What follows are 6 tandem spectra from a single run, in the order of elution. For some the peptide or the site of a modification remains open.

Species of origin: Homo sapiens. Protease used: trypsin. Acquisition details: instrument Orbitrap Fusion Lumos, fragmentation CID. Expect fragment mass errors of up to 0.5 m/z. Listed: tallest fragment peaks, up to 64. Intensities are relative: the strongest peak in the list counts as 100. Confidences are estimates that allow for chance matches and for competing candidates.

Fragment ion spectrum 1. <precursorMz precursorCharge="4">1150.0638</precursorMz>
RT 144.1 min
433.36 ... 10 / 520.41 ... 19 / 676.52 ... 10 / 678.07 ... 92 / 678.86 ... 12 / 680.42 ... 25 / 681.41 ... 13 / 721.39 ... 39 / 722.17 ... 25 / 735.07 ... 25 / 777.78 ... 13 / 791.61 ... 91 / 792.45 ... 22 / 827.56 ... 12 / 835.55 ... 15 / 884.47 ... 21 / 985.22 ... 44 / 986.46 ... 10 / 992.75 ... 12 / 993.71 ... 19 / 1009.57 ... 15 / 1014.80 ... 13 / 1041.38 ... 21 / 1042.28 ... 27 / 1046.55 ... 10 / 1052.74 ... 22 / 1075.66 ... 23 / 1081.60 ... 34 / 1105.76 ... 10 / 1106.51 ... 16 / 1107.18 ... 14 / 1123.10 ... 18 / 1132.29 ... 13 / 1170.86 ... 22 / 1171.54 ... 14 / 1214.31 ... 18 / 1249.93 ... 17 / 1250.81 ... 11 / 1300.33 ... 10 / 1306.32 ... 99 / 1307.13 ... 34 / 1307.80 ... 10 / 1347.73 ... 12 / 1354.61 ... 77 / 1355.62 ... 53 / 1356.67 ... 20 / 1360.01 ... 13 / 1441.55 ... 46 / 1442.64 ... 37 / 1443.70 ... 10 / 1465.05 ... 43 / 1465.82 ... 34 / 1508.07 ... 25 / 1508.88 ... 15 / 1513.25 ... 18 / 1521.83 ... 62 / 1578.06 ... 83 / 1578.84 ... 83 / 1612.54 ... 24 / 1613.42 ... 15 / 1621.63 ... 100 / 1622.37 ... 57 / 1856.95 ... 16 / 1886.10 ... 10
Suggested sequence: (tmt)-HLPVGC(cam)VSFQN(deam)ISSNVLEESAISDDILSPDEEGFC(cam)SGK(tmt) at M+1
Match probability: 40%
Close rivals: (tmt)-HLPVGC(cam)VSFQNISSNVLEESAISDDILSPDEEGFC(cam)SGK(tmt) at M+2 (30%); (tmt)-HLPVGC(cam)VSFQ(deam)NISSNVLEESAISDDILSPDEEGFC(cam)SGK(tmt) at M+1 (10%); (tmt)-HLPVGC(cam)VSFQNISSN(deam)VLEESAISDDILSPDEEGFC(cam)SGK(tmt) at M+1 (10%)
Either deamidation, or the instrument picked a heavier isotope.
What each peak is, taking the likeliest candidate:
433.36 ... 10 "y2" / 520.41 ... 19 "y3" / 676.52 ... 10 "b4" / 678.07 ... 92 "b10^2+ or y10^2+" / 678.86 ... 12 "?" / 680.42 ... 25 "y4" / 681.41 ... 13 "y4 isotope" / 721.39 ... 39 "y11^2+" / 722.17 ... 25 "?" / 735.07 ... 25 "?" / 777.78 ... 13 "y12^2+" / 791.61 ... 91 "?" / 792.45 ... 22 "?" / 827.56 ... 12 "y5" / 835.55 ... 15 "b13^2+" / 884.47 ... 21 "y6" / 985.22 ... 44 "?" / 986.46 ... 10 "?" / 992.75 ... 12 "b7 or y16^2+" / 993.71 ... 19 "?" / 1009.57 ... 15 "?" / 1014.80 ... 13 "?" / 1041.38 ... 21 "?" / 1042.28 ... 27 "b17^2+" / 1046.55 ... 10 "?" / 1052.74 ... 22 "?" / 1075.66 ... 23 "?" / 1081.60 ... 34 "?" / 1105.76 ... 10 "?" / 1106.51 ... 16 "b18^2+" / 1107.18 ... 14 "?" / 1123.10 ... 18 "?" / 1132.29 ... 13 "?" / 1170.86 ... 22 "b19^2+" / 1171.54 ... 14 "?" / 1214.31 ... 18 "?" / 1249.93 ... 17 "b21^2+" / 1250.81 ... 11 "?" / 1300.33 ... 10 "?" / 1306.32 ... 99 "?" / 1307.13 ... 34 "?" / 1307.80 ... 10 "?" / 1347.73 ... 12 "?" / 1354.61 ... 77 "y10" / 1355.62 ... 53 "y10 isotope" / 1356.67 ... 20 "?" / 1360.01 ... 13 "?" / 1441.55 ... 46 "y11" / 1442.64 ... 37 "y11 isotope" / 1443.70 ... 10 "?" / 1465.05 ... 43 "b25^2+" / 1465.82 ... 34 "?" / 1508.07 ... 25 "y26^2+" / 1508.88 ... 15 "?" / 1513.25 ... 18 "?" / 1521.83 ... 62 "b26^2+" / 1578.06 ... 83 "b27^2+" / 1578.84 ... 83 "?" / 1612.54 ... 24 "?" / 1613.42 ... 15 "?" / 1621.63 ... 100 "y28^2+ or b28^2+" / 1622.37 ... 57 "?" / 1856.95 ... 16 "b32^2+" / 1886.10 ... 10 "?"

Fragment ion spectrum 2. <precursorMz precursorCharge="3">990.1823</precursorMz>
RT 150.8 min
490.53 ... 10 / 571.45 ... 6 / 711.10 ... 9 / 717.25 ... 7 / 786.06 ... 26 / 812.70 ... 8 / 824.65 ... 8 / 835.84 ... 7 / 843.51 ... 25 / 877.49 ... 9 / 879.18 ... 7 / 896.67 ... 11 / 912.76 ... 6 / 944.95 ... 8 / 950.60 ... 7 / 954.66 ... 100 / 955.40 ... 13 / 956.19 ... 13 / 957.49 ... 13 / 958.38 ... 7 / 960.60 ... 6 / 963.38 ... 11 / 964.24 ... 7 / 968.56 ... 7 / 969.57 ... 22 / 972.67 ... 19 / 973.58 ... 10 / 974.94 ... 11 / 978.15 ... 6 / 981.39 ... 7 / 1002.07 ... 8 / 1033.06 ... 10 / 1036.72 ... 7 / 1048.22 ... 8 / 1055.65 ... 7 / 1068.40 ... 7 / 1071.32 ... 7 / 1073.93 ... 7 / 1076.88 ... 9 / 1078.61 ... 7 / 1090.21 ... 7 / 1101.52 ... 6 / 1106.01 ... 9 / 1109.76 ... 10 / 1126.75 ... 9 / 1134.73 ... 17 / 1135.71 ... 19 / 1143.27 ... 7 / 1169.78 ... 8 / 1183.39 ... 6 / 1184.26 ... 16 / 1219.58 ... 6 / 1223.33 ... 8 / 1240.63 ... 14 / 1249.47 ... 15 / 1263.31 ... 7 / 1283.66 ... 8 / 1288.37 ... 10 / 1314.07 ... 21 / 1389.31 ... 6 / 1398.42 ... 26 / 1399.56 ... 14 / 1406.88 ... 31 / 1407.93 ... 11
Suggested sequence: no reliable match

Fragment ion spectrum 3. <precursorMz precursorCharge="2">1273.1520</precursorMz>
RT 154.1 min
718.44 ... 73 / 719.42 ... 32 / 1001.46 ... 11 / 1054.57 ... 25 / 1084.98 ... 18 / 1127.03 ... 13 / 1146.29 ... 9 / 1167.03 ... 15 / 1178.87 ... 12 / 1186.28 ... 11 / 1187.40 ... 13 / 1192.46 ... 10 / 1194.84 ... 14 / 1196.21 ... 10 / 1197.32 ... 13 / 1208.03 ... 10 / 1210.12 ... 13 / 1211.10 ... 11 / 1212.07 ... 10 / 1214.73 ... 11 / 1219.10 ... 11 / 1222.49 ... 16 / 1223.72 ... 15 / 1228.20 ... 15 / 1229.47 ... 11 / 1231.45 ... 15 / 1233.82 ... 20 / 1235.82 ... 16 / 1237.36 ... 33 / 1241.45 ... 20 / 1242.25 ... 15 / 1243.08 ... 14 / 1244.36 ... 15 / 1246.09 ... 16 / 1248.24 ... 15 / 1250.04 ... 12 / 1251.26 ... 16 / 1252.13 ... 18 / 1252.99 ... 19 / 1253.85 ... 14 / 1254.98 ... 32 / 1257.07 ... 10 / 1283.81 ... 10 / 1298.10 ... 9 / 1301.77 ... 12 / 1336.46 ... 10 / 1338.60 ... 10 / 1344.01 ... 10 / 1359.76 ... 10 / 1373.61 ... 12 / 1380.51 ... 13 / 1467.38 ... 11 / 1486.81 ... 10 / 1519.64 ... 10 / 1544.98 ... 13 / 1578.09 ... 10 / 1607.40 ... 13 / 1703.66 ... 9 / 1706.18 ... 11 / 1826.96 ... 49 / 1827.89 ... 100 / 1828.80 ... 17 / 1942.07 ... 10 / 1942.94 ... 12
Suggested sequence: (tmt)-FPEDGPELEEILTQLATADAR at M+1
Match probability: 20%
Close rivals: (tmt)-FPEDGPELEEILTQ(deam)LATADAR (5%)
Either deamidation, or the instrument picked a heavier isotope.
What each peak is, taking the likeliest candidate:
718.44 ... 73 "b4" / 719.42 ... 32 "b4 isotope" / 1001.46 ... 11 "b7" / 1054.57 ... 25 "?" / 1084.98 ... 18 "?" / 1127.03 ... 13 "?" / 1146.29 ... 9 "?" / 1167.03 ... 15 "?" / 1178.87 ... 12 "?" / 1186.28 ... 11 "?" / 1187.40 ... 13 "?" / 1192.46 ... 10 "?" / 1194.84 ... 14 "?" / 1196.21 ... 10 "?" / 1197.32 ... 13 "?" / 1208.03 ... 10 "?" / 1210.12 ... 13 "?" / 1211.10 ... 11 "?" / 1212.07 ... 10 "?" / 1214.73 ... 11 "?" / 1219.10 ... 11 "?" / 1222.49 ... 16 "?" / 1223.72 ... 15 "?" / 1228.20 ... 15 "?" / 1229.47 ... 11 "?" / 1231.45 ... 15 "?" / 1233.82 ... 20 "?" / 1235.82 ... 16 "?" / 1237.36 ... 33 "?" / 1241.45 ... 20 "?" / 1242.25 ... 15 "?" / 1243.08 ... 14 "?" / 1244.36 ... 15 "?" / 1246.09 ... 16 "?" / 1248.24 ... 15 "?" / 1250.04 ... 12 "?" / 1251.26 ... 16 "?" / 1252.13 ... 18 "?" / 1252.99 ... 19 "?" / 1253.85 ... 14 "?" / 1254.98 ... 32 "?" / 1257.07 ... 10 "?" / 1283.81 ... 10 "?" / 1298.10 ... 9 "?" / 1301.77 ... 12 "y12" / 1336.46 ... 10 "?" / 1338.60 ... 10 "?" / 1344.01 ... 10 "?" / 1359.76 ... 10 "?" / 1373.61 ... 12 "?" / 1380.51 ... 13 "?" / 1467.38 ... 11 "?" / 1486.81 ... 10 "?" / 1519.64 ... 10 "?" / 1544.98 ... 13 "?" / 1578.09 ... 10 "?" / 1607.40 ... 13 "?" / 1703.66 ... 9 "?" / 1706.18 ... 11 "?" / 1826.96 ... 49 "y17" / 1827.89 ... 100 "b14" / 1828.80 ... 17 "b14 isotope" / 1942.07 ... 10 "y18" / 1942.94 ... 12 "y18 isotope"

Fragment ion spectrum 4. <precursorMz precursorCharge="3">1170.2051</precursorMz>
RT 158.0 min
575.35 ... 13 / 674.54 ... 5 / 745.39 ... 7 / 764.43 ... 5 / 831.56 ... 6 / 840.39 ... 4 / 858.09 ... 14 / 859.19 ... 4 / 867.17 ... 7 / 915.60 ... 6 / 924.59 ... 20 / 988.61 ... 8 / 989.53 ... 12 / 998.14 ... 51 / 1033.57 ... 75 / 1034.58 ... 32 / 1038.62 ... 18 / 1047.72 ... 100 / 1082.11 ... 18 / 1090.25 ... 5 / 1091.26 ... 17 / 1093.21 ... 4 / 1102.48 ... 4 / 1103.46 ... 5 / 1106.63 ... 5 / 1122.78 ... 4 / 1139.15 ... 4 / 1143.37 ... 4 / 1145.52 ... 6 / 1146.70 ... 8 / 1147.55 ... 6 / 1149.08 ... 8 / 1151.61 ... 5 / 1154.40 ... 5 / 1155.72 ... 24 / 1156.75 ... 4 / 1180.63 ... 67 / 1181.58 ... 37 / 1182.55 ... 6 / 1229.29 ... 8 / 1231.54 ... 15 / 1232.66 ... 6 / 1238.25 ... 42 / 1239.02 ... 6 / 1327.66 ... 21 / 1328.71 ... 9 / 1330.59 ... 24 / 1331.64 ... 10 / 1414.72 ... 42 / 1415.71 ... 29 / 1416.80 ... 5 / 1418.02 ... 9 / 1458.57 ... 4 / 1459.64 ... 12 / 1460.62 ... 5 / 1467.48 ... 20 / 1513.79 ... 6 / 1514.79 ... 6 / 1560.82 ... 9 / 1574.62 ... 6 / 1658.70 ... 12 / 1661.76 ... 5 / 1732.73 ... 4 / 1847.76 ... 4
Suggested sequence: (tmt)-SSPDENENEVEDSADFVSFFPDFVWTLR at M+1
Match probability: 85%
What each peak is:
575.35 ... 13 "y4" / 674.54 ... 5 "y5" / 745.39 ... 7 "b5" / 764.43 ... 5 "?" / 831.56 ... 6 "?" / 840.39 ... 4 "?" / 858.09 ... 14 "b14-18^2+" / 859.19 ... 4 "?" / 867.17 ... 7 "?" / 915.60 ... 6 "?" / 924.59 ... 20 "?" / 988.61 ... 8 "?" / 989.53 ... 12 "?" / 998.14 ... 51 "b16^2+" / 1033.57 ... 75 "y8" / 1034.58 ... 32 "y8 isotope" / 1038.62 ... 18 "b17-18^2+" / 1047.72 ... 100 "b17^2+" / 1082.11 ... 18 "b18-18^2+" / 1090.25 ... 5 "?" / 1091.26 ... 17 "b18^2+" / 1093.21 ... 4 "?" / 1102.48 ... 4 "b8" / 1103.46 ... 5 "?" / 1106.63 ... 5 "?" / 1122.78 ... 4 "?" / 1139.15 ... 4 "y19^2+" / 1143.37 ... 4 "?" / 1145.52 ... 6 "?" / 1146.70 ... 8 "?" / 1147.55 ... 6 "?" / 1149.08 ... 8 "?" / 1151.61 ... 5 "?" / 1154.40 ... 5 "?" / 1155.72 ... 24 "b19-18^2+" / 1156.75 ... 4 "?" / 1180.63 ... 67 "y9" / 1181.58 ... 37 "y9 isotope" / 1182.55 ... 6 "?" / 1229.29 ... 8 "?" / 1231.54 ... 15 "b9" / 1232.66 ... 6 "b9 isotope" / 1238.25 ... 42 "b20^2+" / 1239.02 ... 6 "?" / 1327.66 ... 21 "y10" / 1328.71 ... 9 "y10 isotope" / 1330.59 ... 24 "b10" / 1331.64 ... 10 "b10 isotope" / 1414.72 ... 42 "y11" / 1415.71 ... 29 "y11 isotope" / 1416.80 ... 5 "?" / 1418.02 ... 9 "b23^2+" / 1458.57 ... 4 "?" / 1459.64 ... 12 "b11" / 1460.62 ... 5 "b11 isotope" / 1467.48 ... 20 "b24^2+" / 1513.79 ... 6 "y12" / 1514.79 ... 6 "y12 isotope" / 1560.82 ... 9 "?" / 1574.62 ... 6 "b12" / 1658.70 ... 12 "b27-18^2+ or b27-17^2+" / 1661.76 ... 5 "b13" / 1732.73 ... 4 "b14" / 1847.76 ... 4 "b15"

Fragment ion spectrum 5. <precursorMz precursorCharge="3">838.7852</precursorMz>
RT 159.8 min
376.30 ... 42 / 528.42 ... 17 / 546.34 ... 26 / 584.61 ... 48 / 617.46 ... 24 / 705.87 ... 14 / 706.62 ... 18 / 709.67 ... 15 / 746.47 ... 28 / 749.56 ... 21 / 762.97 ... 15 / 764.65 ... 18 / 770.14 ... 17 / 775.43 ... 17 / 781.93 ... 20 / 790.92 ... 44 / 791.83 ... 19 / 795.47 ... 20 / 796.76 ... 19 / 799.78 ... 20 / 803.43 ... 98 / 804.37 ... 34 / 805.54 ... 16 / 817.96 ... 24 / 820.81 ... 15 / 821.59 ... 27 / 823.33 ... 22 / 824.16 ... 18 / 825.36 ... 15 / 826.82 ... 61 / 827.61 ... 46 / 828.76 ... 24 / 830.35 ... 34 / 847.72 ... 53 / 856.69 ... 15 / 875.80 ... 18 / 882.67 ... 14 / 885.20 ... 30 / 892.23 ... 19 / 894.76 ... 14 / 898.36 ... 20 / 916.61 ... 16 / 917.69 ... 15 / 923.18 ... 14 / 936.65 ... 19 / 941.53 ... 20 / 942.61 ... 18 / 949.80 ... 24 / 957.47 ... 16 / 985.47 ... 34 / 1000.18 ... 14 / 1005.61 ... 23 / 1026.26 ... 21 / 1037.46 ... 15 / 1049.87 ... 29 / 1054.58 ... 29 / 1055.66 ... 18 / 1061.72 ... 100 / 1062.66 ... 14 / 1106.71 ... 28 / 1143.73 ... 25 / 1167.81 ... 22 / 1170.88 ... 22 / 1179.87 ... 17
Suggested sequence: (tmt)-AVEILADIIQN(deam)STLGEAEIER
Match probability: 65%
Close rivals: (tmt)-AVEILADIIQ(deam)NSTLGEAEIER (25%)
The peaks do not settle the modification site.
What each peak is, taking the likeliest candidate:
376.30 ... 42 "?" / 528.42 ... 17 "?" / 546.34 ... 26 "y4" / 584.61 ... 48 "b9^2+" / 617.46 ... 24 "y5" / 705.87 ... 14 "?" / 706.62 ... 18 "?" / 709.67 ... 15 "?" / 746.47 ... 28 "y6" / 749.56 ... 21 "b12^2+" / 762.97 ... 15 "?" / 764.65 ... 18 "?" / 770.14 ... 17 "?" / 775.43 ... 17 "?" / 781.93 ... 20 "?" / 790.92 ... 44 "?" / 791.83 ... 19 "?" / 795.47 ... 20 "?" / 796.76 ... 19 "?" / 799.78 ... 20 "?" / 803.43 ... 98 "y7" / 804.37 ... 34 "y7 isotope" / 805.54 ... 16 "?" / 817.96 ... 24 "?" / 820.81 ... 15 "?" / 821.59 ... 27 "?" / 823.33 ... 22 "?" / 824.16 ... 18 "?" / 825.36 ... 15 "?" / 826.82 ... 61 "?" / 827.61 ... 46 "?" / 828.76 ... 24 "?" / 830.35 ... 34 "?" / 847.72 ... 53 "b14-18^2+" / 856.69 ... 15 "b14^2+" / 875.80 ... 18 "?" / 882.67 ... 14 "?" / 885.20 ... 30 "b15^2+" / 892.23 ... 19 "?" / 894.76 ... 14 "?" / 898.36 ... 20 "?" / 916.61 ... 16 "y8" / 917.69 ... 15 "?" / 923.18 ... 14 "?" / 936.65 ... 19 "?" / 941.53 ... 20 "b7" / 942.61 ... 18 "?" / 949.80 ... 24 "b16^2+" / 957.47 ... 16 "?" / 985.47 ... 34 "b17^2+" / 1000.18 ... 14 "?" / 1005.61 ... 23 "?" / 1026.26 ... 21 "?" / 1037.46 ... 15 "?" / 1049.87 ... 29 "b18^2+" / 1054.58 ... 29 "?" / 1055.66 ... 18 "?" / 1061.72 ... 100 "?" / 1062.66 ... 14 "?" / 1106.71 ... 28 "?" / 1143.73 ... 25 "?" / 1167.81 ... 22 "b9" / 1170.88 ... 22 "b20^2+" / 1179.87 ... 17 "?"

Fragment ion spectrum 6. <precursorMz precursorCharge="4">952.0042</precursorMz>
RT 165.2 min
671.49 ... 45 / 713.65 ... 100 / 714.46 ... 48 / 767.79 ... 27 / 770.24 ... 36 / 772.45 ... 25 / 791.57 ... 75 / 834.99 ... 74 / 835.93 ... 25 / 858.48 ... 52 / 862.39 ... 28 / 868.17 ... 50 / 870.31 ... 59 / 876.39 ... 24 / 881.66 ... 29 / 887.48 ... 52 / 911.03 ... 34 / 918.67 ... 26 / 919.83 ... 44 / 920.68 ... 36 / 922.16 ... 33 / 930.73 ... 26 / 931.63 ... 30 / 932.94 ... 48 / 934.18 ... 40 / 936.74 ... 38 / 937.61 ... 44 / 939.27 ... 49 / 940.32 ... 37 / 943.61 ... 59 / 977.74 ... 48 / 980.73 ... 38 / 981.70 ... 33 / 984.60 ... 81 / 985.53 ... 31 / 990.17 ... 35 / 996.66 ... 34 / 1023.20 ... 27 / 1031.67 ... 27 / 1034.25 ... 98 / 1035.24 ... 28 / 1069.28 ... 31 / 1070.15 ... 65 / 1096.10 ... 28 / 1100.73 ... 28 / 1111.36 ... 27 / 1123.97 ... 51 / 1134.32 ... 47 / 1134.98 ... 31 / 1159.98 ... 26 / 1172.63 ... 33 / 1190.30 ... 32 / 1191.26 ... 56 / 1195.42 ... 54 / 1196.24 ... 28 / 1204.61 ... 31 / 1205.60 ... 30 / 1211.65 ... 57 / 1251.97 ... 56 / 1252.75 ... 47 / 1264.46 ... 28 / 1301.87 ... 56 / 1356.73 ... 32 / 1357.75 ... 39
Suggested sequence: (tmt)-IQSIPLVIGQFLEAVDQNTAIVGSTTGSNYYVR plus a sodium ion in place of a proton (+21.982 Da), site not determined
Match probability: 40%
What each peak is:
671.49 ... 45 "b4" / 713.65 ... 100 "?" / 714.46 ... 48 "?" / 767.79 ... 27 "?" / 770.24 ... 36 "?" / 772.45 ... 25 "?" / 791.57 ... 75 "?" / 834.99 ... 74 "?" / 835.93 ... 25 "?" / 858.48 ... 52 "y7" / 862.39 ... 28 "?" / 868.17 ... 50 "?" / 870.31 ... 59 "?" / 876.39 ... 24 "?" / 881.66 ... 29 "b6" / 887.48 ... 52 "?" / 911.03 ... 34 "?" / 918.67 ... 26 "?" / 919.83 ... 44 "?" / 920.68 ... 36 "?" / 922.16 ... 33 "?" / 930.73 ... 26 "?" / 931.63 ... 30 "?" / 932.94 ... 48 "?" / 934.18 ... 40 "?" / 936.74 ... 38 "?" / 937.61 ... 44 "?" / 939.27 ... 49 "?" / 940.32 ... 37 "?" / 943.61 ... 59 "?" / 977.74 ... 48 "?" / 980.73 ... 38 "b7" / 981.70 ... 33 "?" / 984.60 ... 81 "y18^2+" / 985.53 ... 31 "?" / 990.17 ... 35 "?" / 996.66 ... 34 "?" / 1023.20 ... 27 "?" / 1031.67 ... 27 "?" / 1034.25 ... 98 "y19^2+" / 1035.24 ... 28 "?" / 1069.28 ... 31 "?" / 1070.15 ... 65 "?" / 1096.10 ... 28 "?" / 1100.73 ... 28 "?" / 1111.36 ... 27 "?" / 1123.97 ... 51 "?" / 1134.32 ... 47 "y21^2+" / 1134.98 ... 31 "?" / 1159.98 ... 26 "b19^2+" / 1172.63 ... 33 "?" / 1190.30 ... 32 "?" / 1191.26 ... 56 "?" / 1195.42 ... 54 "b20^2+" / 1196.24 ... 28 "?" / 1204.61 ... 31 "y11" / 1205.60 ... 30 "?" / 1211.65 ... 57 "?" / 1251.97 ... 56 "b21^2+" / 1252.75 ... 47 "?" / 1264.46 ... 28 "y23^2+" / 1301.87 ... 56 "?" / 1356.73 ... 32 "y25^2+" / 1357.75 ... 39 "?"